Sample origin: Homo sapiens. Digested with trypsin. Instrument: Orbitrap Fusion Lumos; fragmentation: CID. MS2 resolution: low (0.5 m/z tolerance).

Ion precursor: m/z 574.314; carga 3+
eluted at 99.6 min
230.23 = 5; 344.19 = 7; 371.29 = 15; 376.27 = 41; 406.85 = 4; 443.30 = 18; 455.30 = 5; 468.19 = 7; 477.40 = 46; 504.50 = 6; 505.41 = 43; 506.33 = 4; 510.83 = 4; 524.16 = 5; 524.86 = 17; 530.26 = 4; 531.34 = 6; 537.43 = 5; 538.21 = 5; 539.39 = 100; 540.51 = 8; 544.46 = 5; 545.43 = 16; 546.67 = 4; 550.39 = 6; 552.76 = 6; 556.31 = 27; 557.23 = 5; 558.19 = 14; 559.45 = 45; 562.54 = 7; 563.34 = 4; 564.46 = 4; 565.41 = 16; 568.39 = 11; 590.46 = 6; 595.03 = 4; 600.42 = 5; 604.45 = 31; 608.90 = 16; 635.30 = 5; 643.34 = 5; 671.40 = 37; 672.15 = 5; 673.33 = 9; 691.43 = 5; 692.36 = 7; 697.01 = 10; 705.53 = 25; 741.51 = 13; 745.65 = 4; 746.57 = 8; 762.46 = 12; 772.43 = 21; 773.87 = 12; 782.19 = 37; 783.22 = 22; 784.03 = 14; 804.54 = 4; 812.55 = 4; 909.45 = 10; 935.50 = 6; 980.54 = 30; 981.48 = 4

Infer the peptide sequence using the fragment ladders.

Taking the precursor at m/z 574.314 with its charge of 3+, we get a neutral mass of 1719.920 Da.

Reading from the C-terminal end, the y series starts at water plus a proton (19.018):
y1 376.27: +357.25 = K(+229.16)
y2 505.41: +129.14 = E
y3 604.45: +99.04 = V
y4 741.51: +137.06 = H
y5 812.55: +71.04 = A
Intact peptide (MH+) less the final y ion: 908.38 = a gap, not read here

The b ions, taken from the N-terminus, build up from a proton (1.007):
b 531.34: +530.33 = perhaps D + W, after taking off the terminal +229.16 (order unknown)
b 691.43: +160.09 = C(+57.02)
b 762.46: +71.03 = A
b 909.45: +146.99 = F
b 980.54: +71.09 = A

The steps fix [530.33 Da]C(+57.02)AFAHVEK(+229.16), where a mass stands for residues that they leave open.

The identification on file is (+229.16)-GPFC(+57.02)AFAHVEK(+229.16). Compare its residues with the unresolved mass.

(+229.16)-GPF weighs 530.306, for the gap of 530.33.
Peptide mass: 1719.917 Da (calculated).

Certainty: very high, 99%
Matched peaks: 371.29 y4++, 376.27 y1, 406.85 y5++, 455.30 b6++, 505.41 y2, 506.33 y2 iso1, 531.34 b3, 559.45 b8++, 568.39 parent-H2O+++, 604.45 y3, 608.90 b9++, 673.33 b10++ or b4-H2O, 691.43 b4, 741.51 y4, 762.46 b5, 812.55 y5, 909.45 b6, 980.54 b7, 981.48 b7 iso1